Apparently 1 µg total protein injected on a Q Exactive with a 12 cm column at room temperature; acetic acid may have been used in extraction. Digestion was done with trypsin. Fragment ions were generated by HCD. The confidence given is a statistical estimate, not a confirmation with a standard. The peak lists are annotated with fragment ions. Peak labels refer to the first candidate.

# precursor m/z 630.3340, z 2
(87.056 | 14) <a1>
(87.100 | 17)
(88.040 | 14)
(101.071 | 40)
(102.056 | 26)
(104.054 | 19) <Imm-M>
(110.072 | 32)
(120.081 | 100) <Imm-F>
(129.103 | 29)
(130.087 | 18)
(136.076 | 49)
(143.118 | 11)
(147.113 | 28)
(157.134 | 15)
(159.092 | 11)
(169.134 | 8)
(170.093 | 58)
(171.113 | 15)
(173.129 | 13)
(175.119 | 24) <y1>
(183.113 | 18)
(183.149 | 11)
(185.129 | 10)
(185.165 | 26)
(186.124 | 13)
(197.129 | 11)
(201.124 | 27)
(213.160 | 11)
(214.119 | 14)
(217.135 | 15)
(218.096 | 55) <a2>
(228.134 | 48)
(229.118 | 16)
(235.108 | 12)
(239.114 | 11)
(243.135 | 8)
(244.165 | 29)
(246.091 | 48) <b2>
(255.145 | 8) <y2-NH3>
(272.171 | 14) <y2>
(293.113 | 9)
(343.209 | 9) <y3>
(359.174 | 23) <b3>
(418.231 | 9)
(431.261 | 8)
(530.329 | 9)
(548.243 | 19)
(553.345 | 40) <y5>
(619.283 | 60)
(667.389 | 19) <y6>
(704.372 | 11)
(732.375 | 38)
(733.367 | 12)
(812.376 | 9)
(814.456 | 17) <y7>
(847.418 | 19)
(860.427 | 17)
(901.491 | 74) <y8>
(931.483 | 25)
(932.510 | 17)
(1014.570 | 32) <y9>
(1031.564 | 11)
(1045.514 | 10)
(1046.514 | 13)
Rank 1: NMISFNPIAPR
Conf.: 99%
Modified residues: none
Precursor error: +3.3 ppm
Share of listed intensity explained: 34%
Bond coverage: 8 of 10
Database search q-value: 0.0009
Order not shown by the fragments: N1-M2, P7-I8